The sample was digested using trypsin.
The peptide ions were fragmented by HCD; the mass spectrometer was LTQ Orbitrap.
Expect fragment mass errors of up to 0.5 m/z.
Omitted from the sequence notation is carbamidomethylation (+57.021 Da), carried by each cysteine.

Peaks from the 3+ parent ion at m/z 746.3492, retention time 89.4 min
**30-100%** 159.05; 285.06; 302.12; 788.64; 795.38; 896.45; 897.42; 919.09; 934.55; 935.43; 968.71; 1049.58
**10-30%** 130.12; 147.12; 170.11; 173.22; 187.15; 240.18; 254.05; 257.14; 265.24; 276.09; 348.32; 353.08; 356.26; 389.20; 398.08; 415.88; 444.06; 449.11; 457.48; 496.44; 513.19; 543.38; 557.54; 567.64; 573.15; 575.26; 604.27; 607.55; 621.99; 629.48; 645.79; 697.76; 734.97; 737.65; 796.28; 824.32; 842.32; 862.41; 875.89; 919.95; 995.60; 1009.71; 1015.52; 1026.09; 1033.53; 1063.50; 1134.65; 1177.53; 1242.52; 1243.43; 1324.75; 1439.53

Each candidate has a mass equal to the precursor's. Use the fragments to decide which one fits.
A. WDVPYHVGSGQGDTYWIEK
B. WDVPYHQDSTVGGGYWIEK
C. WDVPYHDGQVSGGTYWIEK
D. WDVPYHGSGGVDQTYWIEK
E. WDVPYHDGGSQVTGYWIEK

E, namely WDVPYHDGGSQVTGYWIEK. Matches among the b and y ions: 12 for A, 12 for B, 14 for C, 10 for D and 20 for E.

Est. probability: 0.99
Identified fragments:
| m/z | ion |
|---|---|
| 130.12 | y1-NH3 |
| 147.12 | y1 |
| 159.05 | imm. W |
| 276.09 | y2 |
| 302.12 | b2 |
| 389.20 | y3 |
| 457.48 | b7^2+ |
| 575.26 | y4 |
| 621.99 | b11^2+ |
| 788.64 | y14^2+ |
| 795.38 | y6 |
| 796.28 | y6 13C |
| 896.45 | y7 |
| 897.42 | y7 13C |
| 919.09 | y16^2+ |
| 968.71 | y17^2+ |
| 995.60 | y8 |
| 1026.09 | y18^2+ |
| 1242.52 | b11 |
| 1243.43 | b11 13C |
| 1324.75 | y12 |
| 1439.53 | y13 |